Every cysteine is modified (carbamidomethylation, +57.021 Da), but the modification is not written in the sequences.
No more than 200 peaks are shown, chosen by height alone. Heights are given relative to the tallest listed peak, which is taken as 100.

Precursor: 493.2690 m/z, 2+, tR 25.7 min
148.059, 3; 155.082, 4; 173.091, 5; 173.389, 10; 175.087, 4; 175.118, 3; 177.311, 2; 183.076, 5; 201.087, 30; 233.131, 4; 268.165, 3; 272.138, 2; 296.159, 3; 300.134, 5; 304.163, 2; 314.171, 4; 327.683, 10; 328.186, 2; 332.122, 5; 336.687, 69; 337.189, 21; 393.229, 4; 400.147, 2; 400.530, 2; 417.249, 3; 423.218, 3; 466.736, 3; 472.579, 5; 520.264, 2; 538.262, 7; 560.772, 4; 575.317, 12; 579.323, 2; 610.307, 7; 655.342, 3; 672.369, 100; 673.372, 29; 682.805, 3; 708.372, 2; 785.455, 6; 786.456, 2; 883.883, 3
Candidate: EALPGTIQ[Deamidated]R, probability 0.99
Modified residues: deamidation on Q8; Theoretical neutral mass: 984.5240 Da; Precursor error: -0.6 ppm; Matched intensity: 80%; Protein match: Uncharacterized protein (FEAC_19770, A0A0D8FVH6); Protein's organism: Ferrimicrobium acidiphilum; Order not fixed by the main ion series: E1-A2, G5-T6
Ions assigned:
- 672.369: y(6)
- 336.687: y(6)(2+)
- 201.087: b(2)
- 673.372: y(6) 13C
- 337.189: y(6)(2+) 13C
- 575.317: y(5)
- 327.683: y(6)-18(2+)
- 785.455: y(7)
- 183.076: b(2)-18
- 173.091: a(2)
- 155.082: PG internal
- 393.229: y(7)(2+)
- 314.171: b(3)
- 268.165: LPG internal
- 175.118: y(1)
- 655.342: y(6)-17
- 417.249: y(3)
- 296.159: b(3)-18
- 304.163: y(2)
- 786.456: y(7) 13C
- 328.186: y(6)-18(2+) 13C

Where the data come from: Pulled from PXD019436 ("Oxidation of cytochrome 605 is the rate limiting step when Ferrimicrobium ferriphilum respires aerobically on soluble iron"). Sample organism: Ferrimicrobium acidiphilum DSM 19497. Experimental condition: run type: fraction series; strain: DSM 19497; material: cells; fraction: basic reverse phase fraction 03. The proteins had been digested by trypsin. Instrument: Orbitrap Fusion, HCD.